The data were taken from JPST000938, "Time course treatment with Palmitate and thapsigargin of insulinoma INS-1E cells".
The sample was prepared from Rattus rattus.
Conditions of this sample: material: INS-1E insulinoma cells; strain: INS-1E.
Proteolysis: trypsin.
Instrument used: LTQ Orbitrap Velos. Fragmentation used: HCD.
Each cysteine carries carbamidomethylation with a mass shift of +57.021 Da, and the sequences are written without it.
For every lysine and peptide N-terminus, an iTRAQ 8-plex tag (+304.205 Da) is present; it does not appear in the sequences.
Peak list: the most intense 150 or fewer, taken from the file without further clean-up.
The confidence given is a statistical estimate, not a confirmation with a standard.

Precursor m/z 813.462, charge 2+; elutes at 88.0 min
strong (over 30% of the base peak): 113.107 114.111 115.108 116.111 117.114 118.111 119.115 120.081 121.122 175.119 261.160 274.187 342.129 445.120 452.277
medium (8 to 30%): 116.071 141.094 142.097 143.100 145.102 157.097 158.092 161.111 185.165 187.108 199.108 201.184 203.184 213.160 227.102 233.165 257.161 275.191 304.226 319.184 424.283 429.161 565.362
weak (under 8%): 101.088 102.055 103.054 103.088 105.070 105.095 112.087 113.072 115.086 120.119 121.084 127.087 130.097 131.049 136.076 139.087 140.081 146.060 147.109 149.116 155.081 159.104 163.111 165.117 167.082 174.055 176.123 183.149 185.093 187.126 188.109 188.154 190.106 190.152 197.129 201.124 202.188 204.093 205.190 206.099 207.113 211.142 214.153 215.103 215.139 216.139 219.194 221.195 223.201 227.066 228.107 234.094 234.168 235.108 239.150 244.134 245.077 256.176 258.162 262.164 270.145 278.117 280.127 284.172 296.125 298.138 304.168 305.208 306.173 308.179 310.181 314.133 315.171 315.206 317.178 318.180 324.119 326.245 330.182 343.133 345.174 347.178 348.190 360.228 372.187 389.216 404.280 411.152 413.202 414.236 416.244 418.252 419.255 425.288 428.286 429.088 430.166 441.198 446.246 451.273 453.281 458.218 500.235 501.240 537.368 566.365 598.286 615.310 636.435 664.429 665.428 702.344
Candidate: FLVLFSPEDVR
Confidence: confident
Matched intensity: 62%; Bonds covered: 8 of 10; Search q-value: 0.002; Precursor neutral mass: 1624.909 Da; Stretches of unproven order: L4-F5, P7-E8
Annotated peaks: 102.055 -> imm(E), 112.087 -> imm(R-NH3), 113.107 -> reporter ion, 114.111 -> reporter ion, 115.108 -> reporter ion, 116.111 -> reporter ion, 117.114 -> reporter ion, 118.111 -> reporter ion, 119.115 -> reporter ion, 120.119 -> reporter ion, 121.122 -> reporter ion, 158.092 -> y1-NH3, 175.119 -> y1, 176.123 -> y1 isotope, 256.176 -> y2-H2O, 257.161 -> y2-NH3, 258.162 -> y2-NH3 isotope, 274.187 -> y2, 275.191 -> y2 isotope, 296.125 -> internal-SPE-H2O, 305.208 -> whole tag, 314.133 -> internal-SPE, 324.119 -> internal-PED-H2O, 326.245 -> internal-LVL, 330.182 -> internal-LFS-H2O, 342.129 -> internal-PED, 343.133 -> internal-PED isotope, 348.190 -> internal-LFS, 360.228 -> internal-VLF, 372.187 -> y3-NH3, 389.216 -> y3, 424.283 -> a1, 425.288 -> a1 isotope, 429.161 -> internal-SPED, 430.166 -> internal-SPED isotope, 441.198 -> internal-PEDV, 452.277 -> b1, 453.281 -> b1 isotope, 500.235 -> y4-H2O, 501.240 -> y4-H2O isotope, 537.368 -> a2, 565.362 -> b2, 566.365 -> b2 isotope, 598.286 -> y5-NH3, 615.310 -> y5, 636.435 -> a3, 664.429 -> b3, 665.428 -> b3 isotope, 702.344 -> y6